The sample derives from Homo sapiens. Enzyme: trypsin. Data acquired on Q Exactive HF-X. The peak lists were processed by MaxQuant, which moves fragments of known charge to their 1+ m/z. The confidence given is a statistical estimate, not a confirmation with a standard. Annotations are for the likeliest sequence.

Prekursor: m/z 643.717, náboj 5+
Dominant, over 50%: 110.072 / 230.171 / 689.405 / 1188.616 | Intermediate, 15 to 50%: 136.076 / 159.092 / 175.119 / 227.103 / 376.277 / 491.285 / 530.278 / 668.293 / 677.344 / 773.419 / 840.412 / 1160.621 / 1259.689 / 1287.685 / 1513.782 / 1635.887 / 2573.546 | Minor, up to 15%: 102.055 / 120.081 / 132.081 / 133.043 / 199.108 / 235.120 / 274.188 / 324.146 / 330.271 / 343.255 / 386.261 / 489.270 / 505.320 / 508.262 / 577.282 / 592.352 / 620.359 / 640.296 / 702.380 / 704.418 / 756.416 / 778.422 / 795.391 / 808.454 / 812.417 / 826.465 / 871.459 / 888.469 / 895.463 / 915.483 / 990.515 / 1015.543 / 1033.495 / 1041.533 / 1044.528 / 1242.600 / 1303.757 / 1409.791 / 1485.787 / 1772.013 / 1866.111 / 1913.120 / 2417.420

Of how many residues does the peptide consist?
Peptide length = 19 residues.

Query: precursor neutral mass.
First m/z − 1.00728, then × 5: 3213.549 Da.

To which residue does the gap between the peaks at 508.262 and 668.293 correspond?
A residue mass of 160.031, that of cysteine (C) with carbamidomethylation, matches the observed gap of 160.031.

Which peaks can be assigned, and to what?
y1 +K(+229.16) (376.277), y2 +E (505.320), y3 +S (592.352), y4 +P (689.405), y5 +H (826.465), y8 +DDW (1242.600), b2 +(+229.16)-YD (508.262), b3 +C(+57.02) (668.293), b5 +YK(+229.16) (1188.616), b6 +V (1287.685), b8 +PE (1513.782), y5-H2O (808.454), a3 (640.296), a5 (1160.621), a6 (1259.689), a8 (1485.787), int. PE-CO (199.108), int. PE (227.103), int. HP (235.120), int. WH (324.146), imm. E (102.055), imm. H (110.072), imm. C(cam) (133.043), imm. Y (136.076), imm. W (159.092), cleaved tag (230.171)

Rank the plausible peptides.
(+229.16)-YDC(+57.02)YK(+229.16)VPEWC(+57.02)LDDWHPSEK(+229.16) - high

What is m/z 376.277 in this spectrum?
Ion y1 is the peak at m/z 376.277: the last residue (K), charge 1+.

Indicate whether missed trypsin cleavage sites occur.
1 (after K5).

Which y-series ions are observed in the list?
y1, y2, y3, y4, y5 and y8.

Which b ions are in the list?
b2, b3, b5, b6 and b8.